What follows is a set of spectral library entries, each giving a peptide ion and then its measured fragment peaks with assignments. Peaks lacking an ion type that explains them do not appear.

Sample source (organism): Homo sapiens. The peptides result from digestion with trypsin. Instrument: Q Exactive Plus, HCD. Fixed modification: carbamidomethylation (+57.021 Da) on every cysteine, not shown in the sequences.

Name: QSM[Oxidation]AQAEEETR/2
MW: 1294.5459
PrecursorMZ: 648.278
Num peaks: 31
101.0713 14 a1
102.0554 16 imm E
112.0871 16 imm R-NH3
158.0922 5 y1-NH3
175.1187 24 y1
188.1026 6 a2
198.0871 23 b2-H2O
199.0713 6 b2-NH3
216.0981 11 b2
259.0924 5 internal-EE
276.1670 47 y2
299.1348 6 b3-CH4SO
345.1194 5 b3-H2O
346.1061 60 b3-NH3
363.1345 7 b3
405.2086 14 y3
416.1597 7 b4-H2O
417.1432 13 b4-NH3
434.1703 5 b4
534.2518 33 y4
545.2008 6 b5-NH3
639.2769 29 precursor-H2O²⁺
645.2844 5 y5-H2O
646.2717 5 y5-NH3
663.2925 31 y5
734.3309 100 y6
844.3766 11 y7-H2O
845.3676 28 y7-NH3
862.3917 38 y7
933.4269 46 y8
1016.4636 24 y9-CH4SO
Match confidence: near certain

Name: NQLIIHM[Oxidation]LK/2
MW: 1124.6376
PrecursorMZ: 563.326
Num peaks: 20
101.0710 18 imm Q
110.0716 78 imm H
129.1024 100 y1-H2O
130.0863 42 y1-NH3
147.1127 59 y1
225.0983 16 b2-H2O
226.0817 46 b2-NH3
243.1085 99 b2
260.1964 11 y2
339.1667 10 b3-NH3
356.1923 44 b3
407.2314 24 y3
480.2945 25 y4-CH4SO
511.2693 14 internal-IIHM[Oxidation]
544.2922 37 y4
593.3772 31 y5-CH4SO
657.3749 40 y5
706.4582 35 y6-CH4SO
770.4544 28 y6
819.5469 24 y7-CH4SO
Match confidence: near certain

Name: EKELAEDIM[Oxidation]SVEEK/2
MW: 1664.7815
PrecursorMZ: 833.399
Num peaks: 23
102.0553 13 a1
129.1022 100 y1-H2O
130.0859 17 y1-NH3
147.1126 35 y1
240.1338 78 b2-H2O
258.1443 36 b2
276.1554 21 y2
369.1766 24 b3-H2O
387.1876 50 b3
405.2003 14 y3
482.2592 11 b4-H2O
591.2956 16 y5
738.3273 11 y6
815.3856 9 b7
851.4066 10 y7
902.4417 7 y8-CH4SO
966.4436 15 y8
1031.4886 15 y9-CH4SO
1095.4689 19 y9
1102.5308 20 y10-CH4SO
1166.5220 18 y10
1215.6145 14 y11-CH4SO
1279.5979 16 y11
Match confidence: near certain

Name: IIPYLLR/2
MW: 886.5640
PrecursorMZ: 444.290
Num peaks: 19
112.0871 2 imm R-NH3
136.0757 8 imm Y
158.0921 5 y1-NH3
175.1188 32 y1
199.1802 59 a2
227.1752 13 b2
233.1279 21 internal-PY-CO
249.1593 2 internal-YL-CO
261.1231 13 internal-PY
271.1763 5 y2-NH3
277.1547 2 internal-YL
288.2027 7 y2
331.2047 27 y5²⁺
374.2065 12 internal-IPY
384.2597 3 y3-NH3
401.2865 34 y3
564.3497 43 y4
644.3752 6 y5-NH3
661.4022 100 y5
Match confidence: near certain

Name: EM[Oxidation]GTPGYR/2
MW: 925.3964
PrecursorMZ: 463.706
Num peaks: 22
102.0552 10 a1
112.0871 4 imm R-NH3
131.0813 7 internal-GT-CO
136.0756 8 imm Y
155.0815 4 internal-PG
157.1082 4 y1-H2O
158.0923 6 y1-NH3
159.0764 8 internal-GT
175.1188 25 y1
213.0867 9 b2-CH4SO
246.6314 13 y4²⁺
259.0740 28 b2-H2O
316.0957 10 b3-H2O
316.6608 3 y6-H2O²⁺
338.1822 3 y2
395.2039 11 y3
417.1437 6 b4-H2O
475.2296 16 y4-NH3
492.2558 100 y4
593.3005 4 y5
632.3152 12 y6-H2O
650.3249 45 y6
Match confidence: near certain